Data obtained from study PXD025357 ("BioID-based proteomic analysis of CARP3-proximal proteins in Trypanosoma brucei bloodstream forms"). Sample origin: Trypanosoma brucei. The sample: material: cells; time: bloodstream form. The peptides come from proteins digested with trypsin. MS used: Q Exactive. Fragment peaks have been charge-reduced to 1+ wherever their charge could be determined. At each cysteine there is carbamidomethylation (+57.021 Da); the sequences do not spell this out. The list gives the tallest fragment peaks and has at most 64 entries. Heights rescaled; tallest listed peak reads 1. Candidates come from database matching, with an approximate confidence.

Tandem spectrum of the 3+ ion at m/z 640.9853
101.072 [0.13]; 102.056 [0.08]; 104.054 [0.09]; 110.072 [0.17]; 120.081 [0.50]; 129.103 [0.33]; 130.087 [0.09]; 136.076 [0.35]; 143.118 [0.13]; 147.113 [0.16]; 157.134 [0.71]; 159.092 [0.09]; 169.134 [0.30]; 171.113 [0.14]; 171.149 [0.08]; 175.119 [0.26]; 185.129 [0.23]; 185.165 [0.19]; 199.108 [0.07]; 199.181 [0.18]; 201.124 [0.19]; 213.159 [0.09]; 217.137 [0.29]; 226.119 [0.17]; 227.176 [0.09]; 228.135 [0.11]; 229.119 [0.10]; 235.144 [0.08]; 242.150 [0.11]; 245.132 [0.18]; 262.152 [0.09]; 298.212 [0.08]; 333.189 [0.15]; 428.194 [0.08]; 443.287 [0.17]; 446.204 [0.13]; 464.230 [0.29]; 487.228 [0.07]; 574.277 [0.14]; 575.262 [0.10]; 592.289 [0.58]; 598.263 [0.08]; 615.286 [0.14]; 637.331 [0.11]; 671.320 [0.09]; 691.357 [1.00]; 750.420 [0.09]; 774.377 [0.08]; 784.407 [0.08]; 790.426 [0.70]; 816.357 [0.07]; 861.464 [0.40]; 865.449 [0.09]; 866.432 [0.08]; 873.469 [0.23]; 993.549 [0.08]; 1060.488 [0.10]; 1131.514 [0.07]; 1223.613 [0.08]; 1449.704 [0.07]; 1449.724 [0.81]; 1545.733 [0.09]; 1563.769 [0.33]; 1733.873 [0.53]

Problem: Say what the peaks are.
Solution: 175.12 y1 +R, 262.15 y2 +S, 333.19 y3 +A, 464.23 y4 +M, 592.29 y5 +Q, 691.36 y6 +V, 790.43 y7 +V, 861.46 y8 +A, 245.13 b2 +LM, 446.20 b4 +SN, 671.32 b6 +PQ, 1060.49 b9 +FNQ, 574.28 y5-H2O, 575.26 y5-NH3, 428.19 b4-H2O, 217.14 a2, 143.12 internal AV-CO, 171.11 internal AV, 226.12 internal PQ, 228.14 internal VQ, 487.23 internal NPQF, 615.29 internal PQFNQ, 101.07 imm. Q, 104.05 imm. M, 120.08 imm. F

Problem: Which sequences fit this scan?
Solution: LMSNPQFNQAVVQMASR, 0.99

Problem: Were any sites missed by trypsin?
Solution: It has none.

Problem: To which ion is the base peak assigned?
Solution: That's y6 at m/z 691.357, in other words the last 6 residues (VQMASR), charge 1+.

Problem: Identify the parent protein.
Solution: STI1 domain-containing protein (Tb06.4F7.320, Q585Z8), residues 295 to 311.

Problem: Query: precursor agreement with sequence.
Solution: The mass error is -0.3 ppm, as the calculated m/z is 640.9855.